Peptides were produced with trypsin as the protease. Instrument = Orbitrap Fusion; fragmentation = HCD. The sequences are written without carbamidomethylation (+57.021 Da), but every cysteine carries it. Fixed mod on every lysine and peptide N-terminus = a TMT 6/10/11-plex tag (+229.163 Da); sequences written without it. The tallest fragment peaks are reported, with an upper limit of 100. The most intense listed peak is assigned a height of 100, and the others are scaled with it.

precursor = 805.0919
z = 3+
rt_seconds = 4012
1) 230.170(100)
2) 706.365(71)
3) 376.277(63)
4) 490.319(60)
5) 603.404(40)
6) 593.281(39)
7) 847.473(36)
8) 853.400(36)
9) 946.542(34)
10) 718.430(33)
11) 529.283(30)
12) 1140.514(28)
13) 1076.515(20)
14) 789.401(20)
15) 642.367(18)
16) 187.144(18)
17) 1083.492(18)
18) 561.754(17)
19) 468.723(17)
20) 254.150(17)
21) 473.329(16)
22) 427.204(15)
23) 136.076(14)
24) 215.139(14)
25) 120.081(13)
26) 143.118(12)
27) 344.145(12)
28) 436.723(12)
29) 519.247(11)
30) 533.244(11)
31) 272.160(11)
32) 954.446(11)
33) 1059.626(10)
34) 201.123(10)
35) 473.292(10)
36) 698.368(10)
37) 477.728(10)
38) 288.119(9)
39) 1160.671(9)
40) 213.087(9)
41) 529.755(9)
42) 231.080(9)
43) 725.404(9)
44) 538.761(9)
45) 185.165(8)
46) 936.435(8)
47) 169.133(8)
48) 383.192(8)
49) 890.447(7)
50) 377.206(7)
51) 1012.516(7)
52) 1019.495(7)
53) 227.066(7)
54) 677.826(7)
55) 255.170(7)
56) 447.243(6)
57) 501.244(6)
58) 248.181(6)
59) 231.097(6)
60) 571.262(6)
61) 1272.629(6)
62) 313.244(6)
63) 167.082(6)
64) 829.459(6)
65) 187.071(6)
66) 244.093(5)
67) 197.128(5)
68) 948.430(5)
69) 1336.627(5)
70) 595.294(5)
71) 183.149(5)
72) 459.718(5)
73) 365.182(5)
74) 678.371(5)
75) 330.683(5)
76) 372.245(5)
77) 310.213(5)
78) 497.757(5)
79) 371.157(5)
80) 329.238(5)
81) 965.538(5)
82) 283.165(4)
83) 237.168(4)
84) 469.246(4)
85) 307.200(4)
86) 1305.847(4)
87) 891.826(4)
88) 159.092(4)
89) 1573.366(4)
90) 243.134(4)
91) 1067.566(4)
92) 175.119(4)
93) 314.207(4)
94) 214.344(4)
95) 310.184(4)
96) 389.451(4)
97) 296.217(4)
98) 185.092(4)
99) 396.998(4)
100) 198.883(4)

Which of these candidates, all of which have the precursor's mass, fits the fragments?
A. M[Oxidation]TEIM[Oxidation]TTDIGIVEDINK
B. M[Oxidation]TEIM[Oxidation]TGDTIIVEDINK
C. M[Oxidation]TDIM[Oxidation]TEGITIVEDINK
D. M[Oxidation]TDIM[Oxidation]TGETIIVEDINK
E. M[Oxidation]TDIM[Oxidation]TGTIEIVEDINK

C, which is M[Oxidation]TDIM[Oxidation]TEGITIVEDINK. Match counts for b and y ions: 8 for A, 9 for B, 15 for C, 13 for D and 12 for E.

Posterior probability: 99%
Peak annotations:
187.071 → int EG
187.144 → int IT-CO
197.128 → int IT-H2O
213.087 → int TE-H2O
215.139 → int IT
230.170 → cleaved tag
231.097 → int TE
254.150 → int GIT-H2O
272.160 → int GIT
288.119 → int TEG
314.207 → int TIV
344.145 → int VED
376.277 → y1
377.206 → b1
473.292 → y2-NH3
490.319 → y2
529.283 → b3-CH4SO
593.281 → b3
603.404 → y3
642.367 → b4-CH4SO
678.371 → a4
706.365 → b4
718.430 → y4
789.401 → b5-CH4SO
829.459 → y5-H2O
847.473 → y5
853.400 → b5
890.447 → b6-CH4SO
936.435 → b6-H2O
946.542 → y6
954.446 → b6
1019.495 → b7-CH4SO
1059.626 → y7
1076.515 → b8-CH4SO
1083.492 → b7
1140.514 → b8
1160.671 → y8
1336.627 → b10-H2O